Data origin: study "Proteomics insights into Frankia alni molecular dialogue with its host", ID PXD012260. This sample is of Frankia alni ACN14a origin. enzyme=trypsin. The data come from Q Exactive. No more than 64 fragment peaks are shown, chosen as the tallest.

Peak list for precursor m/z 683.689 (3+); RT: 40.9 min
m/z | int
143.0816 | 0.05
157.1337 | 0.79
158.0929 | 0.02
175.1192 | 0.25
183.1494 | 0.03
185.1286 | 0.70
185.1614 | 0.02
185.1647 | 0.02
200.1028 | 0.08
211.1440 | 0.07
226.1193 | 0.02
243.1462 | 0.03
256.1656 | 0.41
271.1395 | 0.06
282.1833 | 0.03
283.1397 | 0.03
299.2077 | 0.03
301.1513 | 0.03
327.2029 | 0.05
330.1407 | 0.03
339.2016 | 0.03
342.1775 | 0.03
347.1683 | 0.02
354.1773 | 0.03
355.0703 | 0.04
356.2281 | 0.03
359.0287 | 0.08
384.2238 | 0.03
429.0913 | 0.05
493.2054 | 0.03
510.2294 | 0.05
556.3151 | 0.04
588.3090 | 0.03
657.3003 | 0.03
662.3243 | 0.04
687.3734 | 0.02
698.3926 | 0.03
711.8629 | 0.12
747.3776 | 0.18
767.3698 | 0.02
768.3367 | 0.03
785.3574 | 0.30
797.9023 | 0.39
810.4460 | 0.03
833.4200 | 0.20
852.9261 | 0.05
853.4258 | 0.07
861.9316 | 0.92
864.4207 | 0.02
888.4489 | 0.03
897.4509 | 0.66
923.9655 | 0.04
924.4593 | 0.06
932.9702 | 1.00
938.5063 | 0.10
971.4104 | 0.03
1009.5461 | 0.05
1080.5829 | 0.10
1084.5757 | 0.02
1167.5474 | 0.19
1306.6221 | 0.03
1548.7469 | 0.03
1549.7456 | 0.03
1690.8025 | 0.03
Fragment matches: 932.9702: y(18)++, 861.9316: y(16)++, 157.1337: a(2)+, 185.1286: b(2)+, 897.4509: y(17)++, 256.1656: b(3)+, 797.9023: y(14)++, 785.3574: y(6)+, 175.1192: y(1)+, 833.4200: y(15)++, 1167.5474: y(10)+, 747.3776: y(13)++, 711.8629: y(12)++, 200.1028: internal AAG, 853.4258: y(16)-NH3++, 271.1395: internal AAGA, 924.4593: y(18)-NH3++, 510.2294: y(4)+, 143.0816: internal AA, 852.9261: y(16)-H2O++, 327.2029: b(4)+, 662.3243: y(11)++, 923.9655: y(18)-H2O++, 556.3151: b(7)+, 888.4489: y(17)-H2O++, 768.3367: y(6)-NH3+, 299.2077: a(4)+, 330.1407: y(3)-NH3+, 493.2054: y(4)-NH3+, 301.1513: internal AGAT, 384.2238: b(5)+, 657.3003: y(5)+, 1306.6221: y(11)-NH3+, 356.2281: a(5)+, 347.1683: y(3)+, 158.0929: y(1)-NH3+
Suggested sequence: ALAAGATAVRPVADQFYGDR (very high, 99%)
PTMs: none
Theoretical neutral mass: 2048.0439 Da
Source protein: Conserved protein glyoxalase and dihydroxybiphenyl dioxygenase domain (FRAAL1590, Q0RQD0)
Residues: 99-118
Organism: Frankia alni
Order not fixed by the main ion series: A1-L2, P11-D14, G18-D19